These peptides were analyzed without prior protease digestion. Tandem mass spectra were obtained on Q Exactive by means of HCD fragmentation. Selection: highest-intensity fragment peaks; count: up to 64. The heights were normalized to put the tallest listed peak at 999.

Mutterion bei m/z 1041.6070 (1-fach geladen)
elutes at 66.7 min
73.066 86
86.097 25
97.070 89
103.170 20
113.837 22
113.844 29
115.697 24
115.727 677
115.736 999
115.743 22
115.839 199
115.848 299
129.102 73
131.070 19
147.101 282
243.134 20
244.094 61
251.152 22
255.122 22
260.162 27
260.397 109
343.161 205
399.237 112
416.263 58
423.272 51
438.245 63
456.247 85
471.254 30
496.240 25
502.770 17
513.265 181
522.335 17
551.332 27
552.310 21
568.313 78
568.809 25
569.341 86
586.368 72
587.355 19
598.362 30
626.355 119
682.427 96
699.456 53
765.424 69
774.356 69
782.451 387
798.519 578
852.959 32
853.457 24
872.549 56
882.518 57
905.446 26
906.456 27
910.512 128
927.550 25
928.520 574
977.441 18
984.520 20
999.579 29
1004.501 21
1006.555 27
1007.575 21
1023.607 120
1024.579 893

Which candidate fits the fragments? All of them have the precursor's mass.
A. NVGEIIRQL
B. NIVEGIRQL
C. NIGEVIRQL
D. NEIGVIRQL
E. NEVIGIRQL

NEVIGIRQL (E).

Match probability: 0.99
Fragment matches:
| m/z | ion |
|---|---|
| 1024.579 | prec-NH3 |
| 798.519 | y7 |
| 782.451 | b7 |
| 343.161 | b3 |
| 513.265 | b5 |
| 910.512 | b8 |
| 1023.607 | prec-H2O |
| 626.355 | b6 |
| 682.427 | y6-NH3 |
| 569.341 | y5-NH3 |
| 456.247 | b4 |
| 586.368 | y5 |
| 765.424 | b7-NH3 |
| 244.094 | b2 |
| 416.263 | y3 |
| 882.518 | a8 |
| 699.456 | y6 |
| 260.162 | y2 |
| 86.097 | imm(L/I) |
| 496.240 | b5-NH3 |
| 927.550 | y8 |